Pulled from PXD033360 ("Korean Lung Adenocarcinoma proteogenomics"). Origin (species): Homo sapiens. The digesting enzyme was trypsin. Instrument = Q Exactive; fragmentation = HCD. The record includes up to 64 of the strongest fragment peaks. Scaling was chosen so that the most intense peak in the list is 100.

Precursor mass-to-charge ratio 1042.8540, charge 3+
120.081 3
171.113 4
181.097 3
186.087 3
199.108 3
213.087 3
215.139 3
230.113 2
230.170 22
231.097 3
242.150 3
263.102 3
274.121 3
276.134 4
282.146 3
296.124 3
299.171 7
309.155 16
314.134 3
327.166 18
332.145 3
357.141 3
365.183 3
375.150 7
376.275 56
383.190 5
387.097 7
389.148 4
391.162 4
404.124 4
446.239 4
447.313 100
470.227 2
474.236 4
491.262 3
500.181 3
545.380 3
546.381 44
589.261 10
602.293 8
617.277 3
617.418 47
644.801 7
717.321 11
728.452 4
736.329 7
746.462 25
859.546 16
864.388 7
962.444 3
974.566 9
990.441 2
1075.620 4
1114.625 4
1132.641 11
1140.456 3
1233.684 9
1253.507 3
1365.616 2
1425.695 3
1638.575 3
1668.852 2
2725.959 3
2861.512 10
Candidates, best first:
1. FDPTQFQDC[+57.0215]IIQGLTETGTDLEAVAK[+229.1629] [99%]
Modifications: carbamidomethylation on C9 and a TMT 6/10/11-plex tag on K26 | Molecular formula: C134[13C]4H217N32[15N]O47S | Matched intensity: 87% | Bonds covered: 15 of 25 | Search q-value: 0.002 | Precursor neutral mass: 3125.540 Da
What each peak is: [(120.081, "F immonium"), (171.113, "internal-GL"), (181.097, "internal-PT-H2O"), (186.087, "internal-QG"), (199.108, "internal-PT"), (213.087, "internal-DP"), (215.139, "internal-LT"), (230.113, "internal-TQ"), (230.170, "cleaved tag"), (231.097, "internal-TE"), (242.150, "internal-IQ"), (263.102, "b(2)"), (274.121, "internal-C[+57.0215]I"), (276.134, "internal-QF"), (296.124, "internal-DPT-H2O"), (299.171, "internal-IQG"), (309.155, "internal-PTQ-H2O"), (314.134, "internal-DPT"), (327.166, "internal-PTQ"), (332.145, "internal-TET"), (375.150, "internal-TGTD"), (376.275, "y(1)"), (389.148, "internal-DC[+57.0215]I"), (391.162, "internal-FQD"), (404.124, "internal-QDC[+57.0215]"), (447.313, "y(2)"), (474.236, "internal-PTQF"), (546.381, "y(3)"), (589.261, "b(5)"), (602.293, "internal-PTQFQ"), (617.418, "y(4)"), (717.321, "internal-PTQFQD"), (728.452, "y(5)-H2O"), (736.329, "b(6)"), (746.462, "y(5)"), (859.546, "y(6)"), (864.388, "b(7)"), (974.566, "y(7)"), (1075.620, "y(8)"), (1114.625, "y(9)-H2O"), (1132.641, "y(9)"), (1233.684, "y(10)"), (1365.616, "b(11)")]